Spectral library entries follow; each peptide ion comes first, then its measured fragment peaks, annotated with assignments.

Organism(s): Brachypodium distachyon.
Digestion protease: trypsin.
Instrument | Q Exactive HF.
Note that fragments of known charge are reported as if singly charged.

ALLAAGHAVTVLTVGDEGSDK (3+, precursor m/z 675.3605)
110.072; 7.8 [imm(H)] | 115.087; 9.0 [int. AA-CO] | 120.081; 12.3
129.102; 56.3 [y1-H2O] | 130.065; 8.8 | 130.087; 18.6 [y1-NH3]
136.076; 27.2 | 143.082; 6.7 [int. AA] | 147.113; 36.0 [y1]
157.134; 30.9 [a2] | 159.091; 37.3 | 173.129; 17.4 [int. VT-CO]
175.119; 11.4 | 183.150; 6.9 | 185.128; 28.1 [b2]
185.165; 30.3 [int. VL-CO] | 187.144; 6.1 [int. LT-CO] | 197.129; 7.0 [int. LT-H2O]
198.088; 14.9 | 201.124; 8.1 [int. VT] | 213.160; 7.0 [int. VL]
215.139; 12.0 [int. LT] | 215.856; 8.1 | 215.880; 11.6
226.119; 12.9 | 260.198; 6.5 | 280.085; 13.2
290.117; 7.6 | 296.196; 8.2 | 297.156; 6.7
298.211; 9.4 [b3] | 317.219; 16.3 | 325.188; 7.6
389.186; 8.2 | 406.195; 14.7 [y4] | 446.261; 9.4
506.263; 6.8 | 535.233; 28.5 [y5] | 606.615; 14.0
634.363; 6.5 [b7] | 643.354; 12.0 | 644.330; 14.7
650.264; 9.7 [y6] | 656.396; 74.9 | 696.257; 9.5
700.372; 37.9 | 705.402; 11.1 [b8] | 707.282; 100.0 [y7]
771.409; 25.3 | 804.480; 17.8 [b9] | 806.350; 37.7 [y8]
887.509; 27.4 [b10-H2O] | 905.520; 30.4 [b10] | 907.395; 49.6 [y9]
957.488; 12.3 | 963.472; 21.5 | 971.470; 10.3
986.567; 23.7 [b11-H2O] | 1004.589; 20.4 [b11] | 1020.482; 15.1 [y10]
1062.536; 21.1 | 1070.535; 13.1 | 1117.669; 7.2 [b12]
1200.696; 9.5 [b13-H2O]
Conf.: confident, 99%

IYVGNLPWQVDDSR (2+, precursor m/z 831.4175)
120.081; 8.4 | 129.102; 16.1 | 136.076; 14.6 [imm(Y)]
147.113; 4.4 | 183.113; 4.0 | 201.123; 25.4
213.087; 4.7 | 221.129; 5.3 | 229.118; 25.5
242.187; 4.2 | 246.181; 4.7 | 249.160; 27.2 [a2]
258.145; 13.2 | 262.151; 22.2 [y2] | 271.139; 12.6 [int. VGN]
277.155; 30.6 [b2] | 285.155; 4.9 [int. GNL] | 302.117; 4.9
330.165; 4.2 | 356.229; 4.4 | 369.174; 4.4
371.231; 3.0 | 377.178; 6.5 [y3] | 384.224; 5.2 [int. VGNL]
387.187; 6.9 | 412.197; 2.9 [int. PWQ] | 415.200; 5.3
431.202; 2.6 | 458.260; 4.3 | 468.243; 3.0
476.273; 3.8 | 486.259; 8.3 | 492.205; 5.0 [y4]
502.267; 9.0 | 514.272; 7.3 | 519.294; 2.7 [a5]
530.259; 7.3 [b5-NH3] | 543.298; 5.5 | 544.285; 3.3
547.290; 5.7 [b5] | 577.320; 7.6 | 591.275; 5.1 [y5]
599.339; 4.4 | 615.347; 4.2 | 642.357; 9.6 [b6-H2O]
660.372; 4.1 [b6] | 719.328; 5.0 [y6] | 743.409; 2.8
747.425; 6.8 | 800.427; 3.2 | 848.466; 4.5
905.410; 5.8 [y7] | 913.510; 2.8 | 945.526; 29.2
947.512; 2.7 | 1002.463; 100.0 [y8] | 1004.482; 5.6
1115.546; 7.9 [y9] | 1149.614; 11.0 | 1151.655; 5.7
1229.593; 4.9 [y10] | 1250.666; 17.2 | 1286.610; 24.9 [y11]
1385.682; 12.3 [y12]
Conf.: confident, 99%

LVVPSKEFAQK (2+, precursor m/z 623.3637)
110.072; 14.7 | 120.081; 5.0 [imm(F)] | 129.102; 26.7 [y1-H2O]
130.087; 7.9 [y1-NH3] | 136.076; 38.4 | 147.113; 13.1 [y1]
159.113; 6.5 | 175.119; 17.1 | 185.165; 39.2 [a2]
197.128; 3.3 | 204.134; 6.7 | 213.160; 69.8 [b2]
215.138; 5.4 | 249.160; 28.8 | 261.156; 18.2
272.171; 9.6 | 277.086; 4.6 | 277.154; 8.3
288.203; 14.7 | 303.213; 5.6 | 312.229; 3.3 [b3]
313.185; 3.8 [int. PSK] | 348.121; 3.9 | 353.693; 3.5
392.182; 14.2 | 398.215; 12.6 | 400.163; 5.1
427.229; 4.8 | 458.235; 7.2 | 469.253; 18.2
484.741; 3.5 | 493.275; 5.3 [y4] | 529.275; 8.3
568.319; 15.9 | 605.303; 3.6 | 642.359; 6.9
648.314; 5.7 | 654.374; 4.2 | 660.334; 5.7 [int. PSKEFA]
705.380; 16.4 | 713.393; 10.4 | 731.373; 5.7
776.384; 4.1 | 784.430; 8.2 | 788.395; 6.2
790.402; 5.2 | 837.444; 7.5 [y7] | 846.414; 4.4
852.438; 10.1 | 913.473; 5.6 | 916.479; 4.5
934.498; 100.0 [y8] | 967.482; 4.4 | 968.475; 15.3
1004.497; 4.1 | 1015.553; 4.0 [y9-H2O] | 1033.571; 21.5 [y9]
1131.530; 3.3 | 1131.541; 11.7 | 1227.622; 4.8
1243.628; 16.1 | 1245.648; 47.6 | 1449.735; 4.3
1577.776; 6.1
Conf.: confident, 99%

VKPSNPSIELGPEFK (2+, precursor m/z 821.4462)
110.072; 1.3 | 120.081; 5.5 [imm(F)] | 129.102; 100.0 [y1-H2O]
130.087; 3.2 [y1-NH3] | 136.076; 3.6 | 147.113; 6.6 [y1]
155.081; 2.0 [int. GP] | 157.097; 4.8 [int. PS-CO] | 167.081; 3.3 [int. PS-H2O]
169.098; 1.3 | 175.119; 6.7 | 183.149; 2.3
185.092; 6.8 [int. PS] | 186.124; 2.2 | 211.144; 1.4 [b2-NH3]
226.154; 1.7 [int. KP] | 227.103; 1.9 [int. PE] | 228.171; 10.6 [b2]
239.150; 1.4 | 244.130; 1.3 | 244.165; 1.5
254.150; 4.3 | 276.169; 1.8 [y2-H2O] | 281.124; 14.9 [int. PSN-H2O]
284.121; 1.6 | 294.181; 12.2 [y2] | 299.135; 20.6 [int. PSN]
341.183; 2.9 | 422.130; 3.8 | 427.222; 2.0 [int. PSIE]
455.224; 2.3 | 483.219; 1.4 [int. PSNPS] | 502.268; 2.3 [y4-H2O]
509.271; 2.2 [b5-NH3] | 520.276; 8.5 [y4] | 535.212; 1.5
561.260; 1.5 | 566.275; 1.5 | 577.297; 20.3 [y5]
596.304; 1.6 [int. PSNPSI] | 665.365; 2.7 | 690.383; 12.7 [y6]
699.350; 2.7 [y13-NH3++] | 722.294; 1.5 | 725.345; 2.9
803.381; 2.4 | 819.424; 12.0 [y7] | 838.422; 2.4
854.441; 1.4 | 895.426; 1.9 | 932.511; 4.3 [y8]
1019.536; 5.6 [y9] | 1116.586; 5.9 | 1116.594; 55.1 [y10]
1230.634; 11.8 [y11] | 1317.667; 11.9 [y12] | 1319.654; 1.7
1328.643; 3.3 | 1329.624; 1.8 | 1396.713; 1.4 [y13-H2O]
1414.720; 86.2 [y13] | 1417.710; 1.5 | 1542.808; 8.8 [y14]
1640.902; 27.1
Conf.: confident, 99%

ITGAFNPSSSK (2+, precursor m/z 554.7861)
110.072; 18.7 | 120.081; 33.9 [imm(F)] | 126.055; 9.4
127.087; 6.6 | 129.066; 5.7 | 129.102; 80.2 [y1-H2O]
130.087; 17.0 [y1-NH3] | 136.076; 15.7 | 142.123; 36.0
147.113; 18.1 [y1] | 152.107; 7.8 | 154.050; 8.9
158.093; 7.6 | 159.077; 16.0 | 169.134; 7.1
171.076; 15.3 | 175.119; 46.4 | 177.102; 6.4
183.149; 11.6 | 185.093; 9.4 | 185.165; 5.2
186.124; 19.8 | 187.144; 70.7 [a2] | 189.087; 64.9
197.128; 8.9 [b2-H2O] | 199.071; 5.4 | 211.144; 12.0
212.103; 5.0 [int. TGA-H2O] | 213.087; 6.5 | 214.755; 21.7
215.139; 35.6 [b2] | 217.082; 67.7 | 226.155; 6.3
230.114; 14.5 [int. TGA] | 231.097; 5.4 | 241.155; 11.7
244.165; 15.0 [a3] | 254.149; 17.6 [b3-H2O] | 262.118; 7.8
266.076; 5.4 | 272.162; 6.6 [b3] | 303.215; 9.1
321.177; 8.4 [y3] | 346.125; 14.2 | 380.120; 7.5
449.142; 4.8 | 459.303; 25.0 | 487.248; 7.0 [y5-H2O]
502.274; 7.1 | 505.261; 100.0 [y5] | 545.278; 8.5
560.352; 35.7 | 566.275; 6.3 | 619.304; 27.9 [y6]
661.399; 44.5 | 762.449; 54.0 | 766.372; 33.5 [y7]
837.414; 11.7 [y8] | 873.476; 25.4 | 891.488; 70.4
894.432; 98.5 [y9] | 896.420; 5.8 | 995.480; 56.1 [y10]
1071.546; 5.5
Conf.: confident, 99%